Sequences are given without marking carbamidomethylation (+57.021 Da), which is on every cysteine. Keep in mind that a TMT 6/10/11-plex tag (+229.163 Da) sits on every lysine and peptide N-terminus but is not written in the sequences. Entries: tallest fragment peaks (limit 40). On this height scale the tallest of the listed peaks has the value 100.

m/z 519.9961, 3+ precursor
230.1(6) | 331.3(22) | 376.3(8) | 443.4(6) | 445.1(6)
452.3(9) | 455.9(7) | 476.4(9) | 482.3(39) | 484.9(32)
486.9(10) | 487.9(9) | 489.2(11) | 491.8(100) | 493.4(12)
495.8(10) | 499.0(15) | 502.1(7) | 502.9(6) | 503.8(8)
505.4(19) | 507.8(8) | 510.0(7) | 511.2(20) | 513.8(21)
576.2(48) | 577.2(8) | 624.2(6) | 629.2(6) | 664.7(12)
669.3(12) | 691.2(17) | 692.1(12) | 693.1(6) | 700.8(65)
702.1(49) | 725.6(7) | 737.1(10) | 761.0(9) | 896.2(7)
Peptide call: TRPGLIDSKL
Conf.: 95%
Modified residues: only the fixed ones
Elemental formula: C64[13C]8H126N16[15N]2O19
Theoretical neutral mass: 1556.9656 Da
Explained intensity: 29%
Cleavages seen: 4 of 9
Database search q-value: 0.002
Protein match: Lon protease homolog 2, peroxisomal (Lonp2, Q9DBN5)
Position in protein: 843-852
Observed mass: 1556.966 Da
Order not fixed by the main ion series: T1-I6
Ions assigned: 491.8 is b7 2+; 576.2 is y3; 691.2 is y4; 489.2 is y2; 476.4 is b9 3+; 577.2 is y3 isotope; 624.2 is b4-NH3

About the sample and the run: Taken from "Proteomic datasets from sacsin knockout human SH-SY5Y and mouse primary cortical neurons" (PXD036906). Species of origin: Mus musculus. Digest: trypsin. Fragmentation type: CID. Fragments were measured at unit resolution, so match them within 0.5 m/z.